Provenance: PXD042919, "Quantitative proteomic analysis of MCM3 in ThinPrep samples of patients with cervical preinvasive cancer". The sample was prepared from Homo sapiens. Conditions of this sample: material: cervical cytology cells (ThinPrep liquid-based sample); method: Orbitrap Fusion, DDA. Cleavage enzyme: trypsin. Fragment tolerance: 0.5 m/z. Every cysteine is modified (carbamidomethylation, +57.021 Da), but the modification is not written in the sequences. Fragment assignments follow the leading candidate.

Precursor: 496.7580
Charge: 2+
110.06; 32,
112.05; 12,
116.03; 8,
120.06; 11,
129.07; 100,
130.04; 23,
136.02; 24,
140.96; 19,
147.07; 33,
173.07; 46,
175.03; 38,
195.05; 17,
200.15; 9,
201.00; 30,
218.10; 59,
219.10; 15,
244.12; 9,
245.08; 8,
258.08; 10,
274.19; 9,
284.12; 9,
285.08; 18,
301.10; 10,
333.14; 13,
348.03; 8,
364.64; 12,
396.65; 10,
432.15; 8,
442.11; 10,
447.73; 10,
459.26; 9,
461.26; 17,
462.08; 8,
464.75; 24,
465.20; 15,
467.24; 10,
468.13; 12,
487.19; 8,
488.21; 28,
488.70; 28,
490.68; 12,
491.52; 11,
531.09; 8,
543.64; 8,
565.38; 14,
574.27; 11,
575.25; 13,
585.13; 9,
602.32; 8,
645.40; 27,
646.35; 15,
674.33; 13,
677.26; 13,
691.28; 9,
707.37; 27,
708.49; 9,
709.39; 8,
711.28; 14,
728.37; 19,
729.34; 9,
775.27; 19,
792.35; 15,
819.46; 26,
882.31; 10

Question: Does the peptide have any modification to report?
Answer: Yes. What should be reported: methylation on E2 and oxidation on M3.

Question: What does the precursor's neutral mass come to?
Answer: First m/z − 1.00728, then × 2: 991.501 Da.

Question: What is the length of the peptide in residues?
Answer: Peptide length = 9 residues.

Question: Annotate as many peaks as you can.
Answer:
129.07: y1-H2O
147.07: y1
173.07: a2
201.00: b2
218.10: y2
333.14: y3
348.03: b3
396.65: y7 2+
461.26: y4
574.27: y5
645.40: y6
775.27: b7
792.35: y7

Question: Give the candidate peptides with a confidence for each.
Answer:
  GE(me)M(ox)ALKDAK [strong]